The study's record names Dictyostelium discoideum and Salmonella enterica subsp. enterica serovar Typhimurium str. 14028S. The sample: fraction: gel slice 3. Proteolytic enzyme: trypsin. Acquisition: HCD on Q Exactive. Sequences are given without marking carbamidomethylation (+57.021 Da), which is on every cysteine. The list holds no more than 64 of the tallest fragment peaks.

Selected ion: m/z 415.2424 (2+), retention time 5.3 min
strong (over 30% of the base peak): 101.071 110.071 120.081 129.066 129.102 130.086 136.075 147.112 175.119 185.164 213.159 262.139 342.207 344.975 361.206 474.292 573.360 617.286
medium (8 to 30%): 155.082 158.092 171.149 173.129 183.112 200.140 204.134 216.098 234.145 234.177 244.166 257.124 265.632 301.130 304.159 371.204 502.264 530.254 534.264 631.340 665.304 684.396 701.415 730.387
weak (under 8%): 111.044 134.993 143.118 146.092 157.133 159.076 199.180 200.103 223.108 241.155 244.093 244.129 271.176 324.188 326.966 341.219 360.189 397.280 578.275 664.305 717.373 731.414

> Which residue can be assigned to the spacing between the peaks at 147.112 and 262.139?
gap=115.027; residue=aspartate (D); residue mass=115.027

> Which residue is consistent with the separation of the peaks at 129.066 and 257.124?
The separation is 128.058, consistent with glutamine (Q) at residue mass 128.059.

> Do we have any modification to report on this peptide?
No modifications to list.

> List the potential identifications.
GAQVIVDK
Estimated confidence: 99%

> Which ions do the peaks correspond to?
[(147.112, "y1"), (262.139, "y2"), (361.206, "y3"), (474.292, "y4"), (573.360, "y5"), (701.415, "y6"), (129.066, "b2"), (257.124, "b3"), (129.102, "y1-H2O"), (130.086, "y1-NH3"), (244.129, "y2-H2O"), (684.396, "y6-NH3"), (342.207, "y6-H2O(2+)"), (101.071, "a2"), (341.219, "int. QVI")]

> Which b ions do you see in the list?
b2 and b3.

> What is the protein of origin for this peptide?
Clustered mitochondria protein homolog (clua, O15818, Dictyostelium discoideum), residues 446 to 453.

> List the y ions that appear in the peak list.
y1, y2, y3, y4, y5 and y6.

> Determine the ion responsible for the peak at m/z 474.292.
The peak at m/z 474.292 is y4: the last 4 residues (IVDK), charge 1+.